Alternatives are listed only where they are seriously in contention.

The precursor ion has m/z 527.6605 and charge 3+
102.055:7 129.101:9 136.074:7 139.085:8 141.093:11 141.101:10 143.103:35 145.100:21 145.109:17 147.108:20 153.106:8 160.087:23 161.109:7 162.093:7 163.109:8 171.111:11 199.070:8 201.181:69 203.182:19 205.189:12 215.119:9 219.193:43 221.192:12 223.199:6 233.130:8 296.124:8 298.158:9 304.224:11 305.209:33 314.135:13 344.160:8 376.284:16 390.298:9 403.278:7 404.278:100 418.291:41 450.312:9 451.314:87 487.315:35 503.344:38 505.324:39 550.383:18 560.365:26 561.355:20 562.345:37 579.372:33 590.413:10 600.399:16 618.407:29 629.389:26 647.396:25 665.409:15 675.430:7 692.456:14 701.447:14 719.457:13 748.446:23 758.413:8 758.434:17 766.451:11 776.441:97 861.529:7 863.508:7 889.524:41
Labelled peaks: 451.31 (y1), 579.37 (y2), 692.46 (y3), 403.28 (y4^2), 404.28 (b1), 503.34 (b2), 560.37 (b3), 647.40 (b4), 776.44 (b5), 889.52 (b6), 562.35 (y2-NH3), 675.43 (y3-NH3), 629.39 (b4-H2O), 758.43 (b5-H2O), 376.28 (a1), 748.45 (a5), 861.53 (a6), 102.06 (imm. E), 305.21 (intact tag)
Match: (+304.21)-VVGSELIQK(+304.21) (prob. 0.99)
Modifications: an iTRAQ 8-plex tag on the N-terminus and an iTRAQ 8-plex tag on K9; Elemental formula: C57[13C]14H125N17[15N]2O20; Share of listed intensity explained: 47%; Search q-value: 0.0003; Species: Mus musculus; Neutral mass: 1579.960 Da

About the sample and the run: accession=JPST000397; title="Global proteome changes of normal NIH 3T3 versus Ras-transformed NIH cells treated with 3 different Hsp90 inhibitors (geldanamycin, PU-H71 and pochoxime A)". Species of origin: Mus musculus. Recorded for this sample: material: cultured fibroblast cells; time: 24 h treatment; medium: DMEM with 10% fetal bovine serum; mixed in run: normal NIH-3T3 and Ras-transformed NIH-3T3 cells treated with vehicle (DMSO), geldanamycin, PU-H71 or pochoxime A. Proteins were digested with trypsin. Instrument of acquisition: TripleTOF 5600.